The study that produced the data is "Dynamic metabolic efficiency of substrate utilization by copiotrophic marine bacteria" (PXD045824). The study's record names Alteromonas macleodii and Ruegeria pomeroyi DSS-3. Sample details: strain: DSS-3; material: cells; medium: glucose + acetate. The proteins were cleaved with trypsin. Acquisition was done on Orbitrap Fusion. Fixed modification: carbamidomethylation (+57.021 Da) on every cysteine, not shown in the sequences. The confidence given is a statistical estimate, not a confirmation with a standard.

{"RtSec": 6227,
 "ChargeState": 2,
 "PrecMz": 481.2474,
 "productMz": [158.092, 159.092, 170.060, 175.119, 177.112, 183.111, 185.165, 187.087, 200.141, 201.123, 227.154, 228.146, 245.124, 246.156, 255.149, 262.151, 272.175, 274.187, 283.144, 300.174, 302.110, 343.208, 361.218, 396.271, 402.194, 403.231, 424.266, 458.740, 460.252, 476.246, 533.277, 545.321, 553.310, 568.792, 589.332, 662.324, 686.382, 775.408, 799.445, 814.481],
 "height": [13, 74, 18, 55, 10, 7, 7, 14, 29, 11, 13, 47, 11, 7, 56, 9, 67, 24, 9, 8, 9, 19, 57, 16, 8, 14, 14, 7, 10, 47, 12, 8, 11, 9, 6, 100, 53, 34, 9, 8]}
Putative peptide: WLWDVSR
Estimated probability: 99%
Elemental formula: C46H64N12O11; Matched intensity: 53%; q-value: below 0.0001; Protein match: Oxidoreductase, molybdopterin-binding protein (SPO2389, Q5LQU6); Residues: 540-546; Species: Ruegeria pomeroyi
Marked peaks:
| m/z | ion |
|---|---|
| 175.119 | y1 |
| 262.151 | y2 |
| 361.218 | y3 |
| 476.246 | y4 |
| 662.324 | y5 |
| 775.408 | y6 |
| 300.174 | b2 |
| 158.092 | y1-NH3 |
| 245.124 | y2-NH3 |
| 343.208 | y3-H2O |
| 272.175 | a2 |
| 302.110 | internal WD |
| 159.092 | W immonium |
Probable second peptide in the scan: RAPVEVFHEALDNIKPSVEVR/5 at m/z 481.86, with b2 228.146, y2 274.187, y3 403.231, b4 424.266, b5 553.310, y5 589.332, y6 686.382, b7 799.445, y7 814.481